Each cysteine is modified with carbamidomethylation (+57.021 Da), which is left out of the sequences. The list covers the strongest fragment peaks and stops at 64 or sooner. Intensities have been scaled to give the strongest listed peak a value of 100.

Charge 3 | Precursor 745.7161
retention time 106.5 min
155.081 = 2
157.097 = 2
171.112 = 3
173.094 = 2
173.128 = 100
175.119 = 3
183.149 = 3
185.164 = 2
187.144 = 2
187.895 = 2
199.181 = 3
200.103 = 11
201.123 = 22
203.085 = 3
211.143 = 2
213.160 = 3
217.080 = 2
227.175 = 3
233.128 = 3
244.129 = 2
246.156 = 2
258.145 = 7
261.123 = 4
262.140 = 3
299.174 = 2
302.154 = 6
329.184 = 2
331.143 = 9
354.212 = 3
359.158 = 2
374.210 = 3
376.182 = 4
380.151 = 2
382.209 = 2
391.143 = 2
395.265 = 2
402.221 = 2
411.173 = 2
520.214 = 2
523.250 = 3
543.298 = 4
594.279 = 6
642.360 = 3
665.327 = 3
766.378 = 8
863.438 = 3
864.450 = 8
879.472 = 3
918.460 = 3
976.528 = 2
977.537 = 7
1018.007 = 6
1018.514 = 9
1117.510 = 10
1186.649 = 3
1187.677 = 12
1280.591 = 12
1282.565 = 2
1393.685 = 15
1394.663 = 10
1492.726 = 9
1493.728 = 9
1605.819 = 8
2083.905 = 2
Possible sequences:
1. TVGAAMVLVLYSEITAAFNDK with a sodium ion in place of a proton (+21.982 Da) (unlocalised), probability 90%
Protein: ADP/ATP translocase (PTTT1_LOCUS19544, A0A8J9X2W8)
Protein positions: 283-303
Organism: Phaeodactylum tricornutum
Peaks accounted for: TA-H2O internal 155.081, VG internal 157.097, TA internal 173.094, a2 173.128, VL-CO internal 185.164, GAA internal 200.103, b2 201.123, AM internal 203.085, VL internal 213.160, y2-H2O 244.129, b3 258.145, y2 262.140, VGAA internal 299.174, AMV internal 302.154, b4 329.184, GAAM internal 331.143, y3-NH3 359.158, y3 376.182, b5-H2O 382.209, y4 523.250, y5 594.279, y6 665.327, y7 766.378, y8 879.472, y16++ 918.460, y19++ 1018.007, y19++ isotope 1018.514, y10 1117.510, y11 1280.591, y12 1393.685, y13 1492.726, y13 isotope 1493.728, y14 1605.819

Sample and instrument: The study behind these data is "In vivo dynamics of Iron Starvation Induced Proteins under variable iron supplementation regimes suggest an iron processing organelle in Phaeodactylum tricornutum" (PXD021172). Sampled organism(s): Phaeodactylum tricornutum. Experimental condition: material: cells. Proteins were cut into peptides with trypsin. Recorded on Q Exactive Plus.